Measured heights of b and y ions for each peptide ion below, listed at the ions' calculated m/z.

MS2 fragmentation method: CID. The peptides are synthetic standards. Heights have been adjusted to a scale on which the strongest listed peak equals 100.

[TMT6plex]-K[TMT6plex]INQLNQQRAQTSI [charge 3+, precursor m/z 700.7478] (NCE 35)
mz:219.134 ab:2 y2
mz:294.218 ab:11 b1(2+)
mz:320.182 ab:2 y3
mz:350.760 ab:13 b2(2+)
mz:407.781 ab:29 b3(2+)
mz:471.810 ab:67 b4(2+)
mz:519.277 ab:4 y5
mz:528.352 ab:100 b5(2+)
mz:579.815 ab:4 y10(2+)
mz:585.374 ab:91 b6(2+)
mz:587.428 ab:18 b1
mz:643.844 ab:4 y11(2+)
mz:649.403 ab:49 b7(2+)
mz:675.378 ab:20 y6
mz:713.433 ab:24 b8(2+)
mz:791.483 ab:29 b9(2+)
mz:803.437 ab:16 y7
mz:814.555 ab:13 b3
mz:827.002 ab:31 b10(2+)
mz:891.031 ab:82 b11(2+)
mz:931.496 ab:20 y8
mz:941.555 ab:40 b12(2+)
mz:942.614 ab:16 b4
mz:985.071 ab:9 b13(2+)
mz:1045.538 ab:47 y9
mz:1055.698 ab:7 b5
mz:1158.623 ab:16 y10
mz:1169.741 ab:4 b6
mz:1286.681 ab:7 y11
mz:1400.724 ab:7 y12
mz:1513.808 ab:2 y13

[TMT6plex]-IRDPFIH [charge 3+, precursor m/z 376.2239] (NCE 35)
mz:156.077 ab:28 y1
mz:250.181 ab:4 b2(2+)
mz:257.145 ab:2 y4(2+)
mz:269.161 ab:4 y2
mz:307.695 ab:100 b3(2+)
mz:343.254 ab:1 b1
mz:356.221 ab:2 b4(2+)
mz:416.229 ab:8 y3
mz:429.755 ab:26 b5(2+)
mz:486.297 ab:87 b6(2+)
mz:513.282 ab:24 y4
mz:858.503 ab:3 b5

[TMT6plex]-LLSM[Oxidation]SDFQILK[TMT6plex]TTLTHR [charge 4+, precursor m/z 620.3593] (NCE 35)
mz:243.473 ab:1 y6(3+)
mz:263.658 ab:1 y4(2+)
mz:312.178 ab:2 y2
mz:314.182 ab:2 y5(2+)
mz:343.254 ab:12 b1
mz:364.706 ab:3 y6(2+)
mz:400.254 ab:7 y8(3+)
mz:413.226 ab:15 y3
mz:437.949 ab:21 y9(3+)
mz:456.338 ab:23 b2
mz:480.635 ab:6 y10(3+)
mz:526.310 ab:42 y4
mz:529.658 ab:27 y11(3+)
mz:543.370 ab:71 b3
mz:568.000 ab:4 y12(3+)
mz:597.010 ab:9 y13(3+)
mz:599.877 ab:100 y8(2+)
mz:627.357 ab:14 y5
mz:646.022 ab:19 y14(3+)
mz:656.419 ab:92 y9(2+)
mz:675.033 ab:2 y15(3+)
mz:690.406 ab:16 b4
mz:712.728 ab:8 y16(3+)
mz:720.448 ab:68 y10(2+)
mz:728.405 ab:33 y6
mz:768.773 ab:5 b16(3+)
mz:777.438 ab:5 b5
mz:793.983 ab:40 y11(2+)
mz:851.496 ab:48 y12(2+)
mz:876.013 ab:11 b11(2+)
mz:892.465 ab:52 b6
mz:895.012 ab:13 y13(2+)
mz:926.536 ab:1 b12(2+)
mz:977.060 ab:1 b13(2+)
mz:1039.533 ab:8 b7
mz:1084.126 ab:4 b15(2+)
mz:1085.663 ab:1 y7
mz:1167.592 ab:11 b8
mz:1280.676 ab:2 b9

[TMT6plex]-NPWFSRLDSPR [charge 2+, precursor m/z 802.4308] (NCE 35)
mz:272.172 ab:2 y2
mz:344.213 ab:9 b1
mz:359.204 ab:46 y3
mz:474.231 ab:4 y4
mz:587.315 ab:4 y5
mz:623.333 ab:18 b8(2+)
mz:627.345 ab:2 b3
mz:630.828 ab:7 y10(2+)
mz:666.849 ab:5 b9(2+)
mz:715.375 ab:5 b10(2+)
mz:743.416 ab:5 y6
mz:774.414 ab:18 b4
mz:861.446 ab:2 b5
mz:1017.547 ab:2 b6
mz:1130.631 ab:2 b7
mz:1245.658 ab:100 b8
mz:1260.648 ab:5 y10
mz:1332.690 ab:4 b9
mz:1429.743 ab:5 b10

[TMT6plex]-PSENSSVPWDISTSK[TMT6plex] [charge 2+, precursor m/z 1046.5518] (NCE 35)
mz:376.276 ab:5 y1
mz:414.255 ab:2 b2
mz:463.308 ab:6 y2
mz:543.298 ab:7 b3
mz:564.355 ab:6 y3
mz:651.387 ab:16 y4
mz:657.341 ab:7 b4
mz:744.373 ab:9 b5
mz:764.472 ab:46 y5
mz:831.405 ab:37 b6
mz:879.498 ab:9 y6
mz:930.473 ab:58 b7
mz:1027.526 ab:1 b8
mz:1065.578 ab:2 y7
mz:1162.631 ab:100 y8
mz:1213.605 ab:4 b9
mz:1261.699 ab:7 y9
mz:1328.632 ab:34 b10
mz:1348.731 ab:6 y10
mz:1435.763 ab:5 y11
mz:1441.716 ab:7 b11
mz:1528.748 ab:3 b12
mz:1549.806 ab:5 y12
mz:1629.796 ab:1 b13
mz:1678.849 ab:1 y13
mz:1716.828 ab:1 b14

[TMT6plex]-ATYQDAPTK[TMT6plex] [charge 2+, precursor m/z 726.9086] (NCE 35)
mz:301.207 ab:6 b1
mz:376.276 ab:7 y1
mz:402.255 ab:6 b2
mz:477.323 ab:3 y2
mz:526.285 ab:3 y7(2+)
mz:565.318 ab:8 b3
mz:574.376 ab:28 y3
mz:576.809 ab:2 y8(2+)
mz:645.413 ab:89 y4
mz:693.377 ab:12 b4
mz:760.440 ab:9 y5
mz:808.404 ab:100 b5
mz:879.441 ab:20 b6
mz:888.499 ab:7 y6
mz:1051.562 ab:8 y7
mz:1077.541 ab:3 b8
mz:1152.610 ab:7 y8

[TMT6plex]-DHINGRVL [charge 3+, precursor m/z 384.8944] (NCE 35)
mz:279.672 ab:1 y5(2+)
mz:345.197 ab:13 b1
mz:355.195 ab:19 b4(2+)
mz:404.743 ab:5 y7(2+)
mz:444.293 ab:34 y4
mz:461.756 ab:3 b6(2+)
mz:482.256 ab:100 b2
mz:511.291 ab:2 b7(2+)
mz:558.336 ab:92 y5
mz:595.340 ab:2 b3
mz:671.420 ab:8 y6

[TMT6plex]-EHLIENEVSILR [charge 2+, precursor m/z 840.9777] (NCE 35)
mz:288.203 ab:4 y2
mz:359.213 ab:45 b1
mz:401.287 ab:5 y3
mz:415.740 ab:1 y7(2+)
mz:483.266 ab:6 b6(2+)
mz:488.319 ab:13 y4
mz:496.272 ab:56 b2
mz:536.803 ab:1 y9(2+)
mz:547.788 ab:34 b7(2+)
mz:587.388 ab:49 y5
mz:593.346 ab:1 y10(2+)
mz:597.322 ab:9 b8(2+)
mz:609.356 ab:70 b3
mz:640.838 ab:8 b9(2+)
mz:661.875 ab:15 y11(2+)
mz:697.380 ab:1 b10(2+)
mz:716.430 ab:14 y6
mz:722.440 ab:61 b4
mz:753.922 ab:5 b11(2+)
mz:830.473 ab:42 y7
mz:851.482 ab:29 b5
mz:959.516 ab:71 y8
mz:965.525 ab:15 b6
mz:1072.600 ab:100 y9
mz:1094.568 ab:39 b7
mz:1185.684 ab:48 y10
mz:1193.636 ab:18 b8
mz:1280.668 ab:4 b9
mz:1322.743 ab:75 y11
mz:1393.752 ab:4 b10
mz:1506.837 ab:16 b11

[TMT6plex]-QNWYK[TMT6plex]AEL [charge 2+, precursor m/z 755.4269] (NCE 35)
mz:358.229 ab:9 b1
mz:472.272 ab:7 b2
mz:589.840 ab:33 b5(2+)
mz:625.358 ab:27 b6(2+)
mz:658.351 ab:8 b3
mz:689.440 ab:100 y4
mz:821.414 ab:8 b4
mz:852.503 ab:12 y5
mz:1038.582 ab:8 y6
mz:1152.625 ab:17 y7